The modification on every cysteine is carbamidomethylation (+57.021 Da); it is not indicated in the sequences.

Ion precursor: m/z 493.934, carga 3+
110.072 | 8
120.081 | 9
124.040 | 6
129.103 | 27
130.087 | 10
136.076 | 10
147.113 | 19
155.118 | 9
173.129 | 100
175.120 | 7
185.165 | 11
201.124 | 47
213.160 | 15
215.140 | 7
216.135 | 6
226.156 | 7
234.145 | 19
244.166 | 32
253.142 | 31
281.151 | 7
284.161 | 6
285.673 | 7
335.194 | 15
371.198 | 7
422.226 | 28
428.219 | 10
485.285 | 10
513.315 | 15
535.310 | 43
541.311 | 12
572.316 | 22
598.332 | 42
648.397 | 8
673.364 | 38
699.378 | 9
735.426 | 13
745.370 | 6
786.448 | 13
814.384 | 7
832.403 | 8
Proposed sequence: VRN[+0.9840]GIGM[+15.9949]SILSTSK
Confidence in the match: very likely, 90%
Alternatives: none
Chemical formula: C61H110N18O22S | Monoisotopic mass: 1478.7763 Da | Source protein: Small ribosomal subunit protein uS8 (rpsH, A0A0K2G9M0) | Residues: 96-109 | Taxon: Nitrospira moscoviensis | Measured neutral mass: 1478.780 Da
Fragment annotation: y1-H2O 129.103, y1-NH3 130.087, y1 147.113, y2-H2O 216.135, y2 234.145, y3 335.194, y4 422.226, a5 513.315, y5 535.310, b5 541.311, b6 598.332, y6 648.397, y7 735.426, b7 745.370, b8-H2O 814.384, b8 832.403

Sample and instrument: The sample was prepared from Nitrospira moscoviensis. Conditions of this sample: strain: M-1; genome: NZ_CP011801.1; material: cells; medium: NOB mineral salts medium with nitrite; setting: membrane bioreactor, steady state; extract: membrane protein fraction (DDM solubilised). Protease used: trypsin. Data acquired on Q Exactive.